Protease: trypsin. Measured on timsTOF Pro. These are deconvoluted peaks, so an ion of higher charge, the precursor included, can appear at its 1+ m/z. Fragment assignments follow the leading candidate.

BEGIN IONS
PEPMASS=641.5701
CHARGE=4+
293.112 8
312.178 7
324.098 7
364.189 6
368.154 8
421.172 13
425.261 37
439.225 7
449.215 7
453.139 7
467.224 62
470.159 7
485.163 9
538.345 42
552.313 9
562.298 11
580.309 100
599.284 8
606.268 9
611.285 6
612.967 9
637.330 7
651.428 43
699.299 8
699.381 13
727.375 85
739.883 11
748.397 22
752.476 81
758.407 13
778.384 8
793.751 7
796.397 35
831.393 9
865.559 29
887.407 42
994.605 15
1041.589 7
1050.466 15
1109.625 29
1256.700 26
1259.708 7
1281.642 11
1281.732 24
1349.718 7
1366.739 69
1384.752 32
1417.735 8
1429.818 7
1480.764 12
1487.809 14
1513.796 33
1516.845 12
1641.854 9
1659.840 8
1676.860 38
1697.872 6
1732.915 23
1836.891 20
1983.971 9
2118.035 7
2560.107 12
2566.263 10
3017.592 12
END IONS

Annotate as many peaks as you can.
293.112 (internal-YE), 324.098 (internal-C[Carbamidomethyl]Y), 364.189 (b6++), 368.154 (b3), 421.172 (internal-YEQ), 425.261 (y3), 439.225 (a4), 449.215 (b4-H2O), 453.139 (internal-C[Carbamidomethyl]YE), 467.224 (b4), 538.345 (y4), 552.313 (a5), 562.298 (b5-H2O), 580.309 (b5), 612.967 (y14+++), 651.428 (y5), 699.381 (a6), 727.375 (b6), 748.397 (y12-H2O++), 752.476 (y6), 865.559 (y7), 887.407 (b7), 994.605 (y8), 1050.466 (b8), 1109.625 (y9), 1256.700 (y10), 1366.739 (y11-H2O), 1384.752 (y11), 1513.796 (y12), 1659.840 (y13-NH3), 1676.860 (y13), 1836.891 (y14), 1983.971 (y15)

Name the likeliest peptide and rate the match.
  HTEVLFC[Carbamidomethyl]YEQFDELTLLHLR | firm, 99%

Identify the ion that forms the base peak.
The ion b5 gives the peak at m/z 580.309; it corresponds to the first 5 residues (HTEVL), charge 1+.

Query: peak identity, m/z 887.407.
mz=887.407; ion=b7; description=the first 7 residues (HTEVLFC), charge 1+

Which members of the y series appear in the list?
y3, y4, y5, y6, y7, y8, y9, y10, y11, y12, y13, y14 and y15.